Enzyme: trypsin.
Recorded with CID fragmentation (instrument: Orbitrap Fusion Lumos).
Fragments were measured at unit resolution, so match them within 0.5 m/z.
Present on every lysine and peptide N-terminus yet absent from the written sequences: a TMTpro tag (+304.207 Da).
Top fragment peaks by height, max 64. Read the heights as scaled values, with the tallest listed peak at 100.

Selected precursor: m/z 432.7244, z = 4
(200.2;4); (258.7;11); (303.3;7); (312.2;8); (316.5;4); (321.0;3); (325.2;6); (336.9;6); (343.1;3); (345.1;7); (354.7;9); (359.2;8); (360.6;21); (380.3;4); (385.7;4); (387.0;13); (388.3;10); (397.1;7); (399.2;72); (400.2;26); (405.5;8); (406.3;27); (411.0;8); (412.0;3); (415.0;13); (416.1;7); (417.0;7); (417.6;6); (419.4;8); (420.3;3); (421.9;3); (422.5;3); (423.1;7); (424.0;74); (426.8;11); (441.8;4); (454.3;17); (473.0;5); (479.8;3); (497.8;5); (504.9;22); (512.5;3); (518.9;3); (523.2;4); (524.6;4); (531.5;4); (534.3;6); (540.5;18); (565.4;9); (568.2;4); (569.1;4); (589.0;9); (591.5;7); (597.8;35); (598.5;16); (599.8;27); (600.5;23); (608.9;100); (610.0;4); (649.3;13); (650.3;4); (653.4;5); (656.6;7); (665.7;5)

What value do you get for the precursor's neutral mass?
1726.868 Da = 4 × (m/z − 1.00728).

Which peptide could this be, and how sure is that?
TQDATHGNSLSHR (confidence 0.99)

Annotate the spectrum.
312.2 (y2); 399.2 (y3); 385.7 (y7++); 454.3 (y8++); 504.9 (y9++); 540.5 (y10++); 597.8 (y11++); 406.3 (b1); 534.3 (b2); 649.3 (b3); 565.4 (b8++); 608.9 (b9++); 589.0 (y11-H2O++); 599.8 (b9-H2O++); 360.6 (y10+++ or b4++); 400.2 (y3 isotope); 650.3 (b3 isotope)

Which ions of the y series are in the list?
y2, y3, y7, y8, y9, y10 and y11.

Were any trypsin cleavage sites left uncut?
Missed cleavages: none.